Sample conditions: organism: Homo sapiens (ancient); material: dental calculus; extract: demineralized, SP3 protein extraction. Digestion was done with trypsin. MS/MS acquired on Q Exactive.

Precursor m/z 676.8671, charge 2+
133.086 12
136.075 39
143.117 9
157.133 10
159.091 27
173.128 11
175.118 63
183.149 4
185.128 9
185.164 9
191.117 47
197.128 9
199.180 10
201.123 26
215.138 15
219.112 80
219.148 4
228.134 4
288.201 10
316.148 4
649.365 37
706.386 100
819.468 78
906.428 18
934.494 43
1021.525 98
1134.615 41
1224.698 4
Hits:
- FALSDLGPIYTR [secure, 99%]
Modified residues: none; Monoisotopic mass: 1351.7136 Da; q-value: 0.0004
Peaks accounted for: 136.075 = imm. Y | 157.133 = internal-AL-CO | 173.128 = internal-LS-CO | 175.118 = y1 | 185.128 = internal-AL | 191.117 = a2 | 201.123 = internal-LS | 219.112 = b2 | 316.148 = internal-LSD | 649.365 = y5 | 706.386 = y6 | 819.468 = y7 | 934.494 = y8 | 1021.525 = y9 | 1134.615 = y10